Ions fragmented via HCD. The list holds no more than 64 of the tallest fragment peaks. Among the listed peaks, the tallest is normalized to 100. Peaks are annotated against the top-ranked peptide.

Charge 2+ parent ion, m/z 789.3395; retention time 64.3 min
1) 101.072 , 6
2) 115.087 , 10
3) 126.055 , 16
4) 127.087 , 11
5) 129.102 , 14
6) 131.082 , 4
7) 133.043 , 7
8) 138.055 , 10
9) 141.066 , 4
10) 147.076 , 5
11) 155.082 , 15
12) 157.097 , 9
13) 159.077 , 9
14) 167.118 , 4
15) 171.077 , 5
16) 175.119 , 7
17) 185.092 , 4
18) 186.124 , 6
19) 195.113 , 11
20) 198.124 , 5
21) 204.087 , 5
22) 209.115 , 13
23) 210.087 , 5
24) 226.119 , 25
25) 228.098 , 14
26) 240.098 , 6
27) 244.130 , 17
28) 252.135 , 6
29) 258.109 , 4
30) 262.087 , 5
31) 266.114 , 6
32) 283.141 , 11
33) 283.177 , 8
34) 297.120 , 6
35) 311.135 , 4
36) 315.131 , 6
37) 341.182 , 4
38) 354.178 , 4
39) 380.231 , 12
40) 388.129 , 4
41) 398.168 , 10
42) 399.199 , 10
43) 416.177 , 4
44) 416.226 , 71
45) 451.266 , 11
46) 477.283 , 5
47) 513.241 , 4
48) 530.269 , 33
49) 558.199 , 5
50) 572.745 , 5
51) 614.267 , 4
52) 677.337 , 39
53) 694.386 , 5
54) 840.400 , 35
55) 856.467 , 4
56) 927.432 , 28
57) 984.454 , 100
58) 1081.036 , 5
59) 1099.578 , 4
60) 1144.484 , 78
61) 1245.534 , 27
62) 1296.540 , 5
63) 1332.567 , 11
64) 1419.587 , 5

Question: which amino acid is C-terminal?
R, that is, arginine.

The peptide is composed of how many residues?
The peptide is 15 residues long.

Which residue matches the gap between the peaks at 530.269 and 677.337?
gap=147.068; residue=phenylalanine (F); residue mass=147.068

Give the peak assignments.
175.119	y1 +R
416.226	y4 +PGS
530.269	y5 +N
677.337	y6 +F
840.400	y7 +Y
927.432	y8 +S
984.454	y9 +G
1144.484	y10 +C[Carbamidomethyl]
572.745	y10^2+
1245.534	y11 +T
1332.567	y12 +S
1419.587	y13 +S
159.077	b2 +GT
399.199	y4-NH3
513.241	y5-NH3
614.267	y11-H2O^2+
141.066	b2-H2O
228.098	b3-H2O
315.131	b4-H2O
416.177	b5-H2O
131.082	a2
127.087	internal PG-CO
155.082	internal PG
262.087	internal TC[Carbamidomethyl]
133.043	C(cam) immonium

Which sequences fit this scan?
GTSSTC[Carbamidomethyl]GSYFNPGSR
Probability: 99%

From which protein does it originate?
Pancreatic alpha-amylase (AMY2A, P04746), residues 125 to 139; number of other genes with the same peptide: 4.

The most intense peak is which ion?
The signal at m/z 984.454 is annotated y9: the last 9 residues (GSYFNPGSR), charge 1+.